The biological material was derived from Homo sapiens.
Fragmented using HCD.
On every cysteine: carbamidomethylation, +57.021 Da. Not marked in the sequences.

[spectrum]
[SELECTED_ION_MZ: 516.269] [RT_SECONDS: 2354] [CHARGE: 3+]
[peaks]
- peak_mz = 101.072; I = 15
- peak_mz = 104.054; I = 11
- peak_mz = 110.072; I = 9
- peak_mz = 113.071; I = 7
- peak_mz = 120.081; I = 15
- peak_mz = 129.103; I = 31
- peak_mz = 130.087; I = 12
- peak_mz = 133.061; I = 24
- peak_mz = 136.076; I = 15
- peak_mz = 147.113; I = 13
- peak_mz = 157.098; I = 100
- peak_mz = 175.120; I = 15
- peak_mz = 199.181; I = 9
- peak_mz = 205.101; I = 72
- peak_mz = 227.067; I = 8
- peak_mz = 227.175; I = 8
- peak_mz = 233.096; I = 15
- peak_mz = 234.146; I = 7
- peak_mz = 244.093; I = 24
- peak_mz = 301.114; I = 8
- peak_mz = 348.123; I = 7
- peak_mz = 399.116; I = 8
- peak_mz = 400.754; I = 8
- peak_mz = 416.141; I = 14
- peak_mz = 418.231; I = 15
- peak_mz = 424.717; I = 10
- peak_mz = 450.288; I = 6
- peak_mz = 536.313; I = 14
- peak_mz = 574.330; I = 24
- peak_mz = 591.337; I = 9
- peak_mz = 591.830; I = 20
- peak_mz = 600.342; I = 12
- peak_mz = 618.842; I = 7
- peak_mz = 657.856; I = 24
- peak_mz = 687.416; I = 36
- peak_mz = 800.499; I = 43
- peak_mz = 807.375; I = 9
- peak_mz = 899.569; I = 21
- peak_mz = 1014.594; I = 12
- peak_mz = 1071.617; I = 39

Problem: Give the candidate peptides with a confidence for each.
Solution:
* TMDQGDVIIRPSSK	99%

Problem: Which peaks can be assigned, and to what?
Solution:
147.113 y_1
234.146 y_2
418.231 y_4
574.330 y_5
687.416 y_6
800.499 y_7
400.754 y_7++
899.569 y_8
450.288 y_8++
1014.594 y_9
1071.617 y_10
536.313 y_10++
600.342 y_11++
657.856 y_12++
233.096 b_2
348.123 b_3
129.103 y_1-H2O
130.087 y_1-NH3
591.337 y_11-H2O++
591.830 y_11-NH3++
205.101 a_2
199.181 II-CO internal
227.175 II internal
244.093 DQ internal
301.114 DQG internal
416.141 DQGD internal
101.072 imm. Q
104.054 imm. M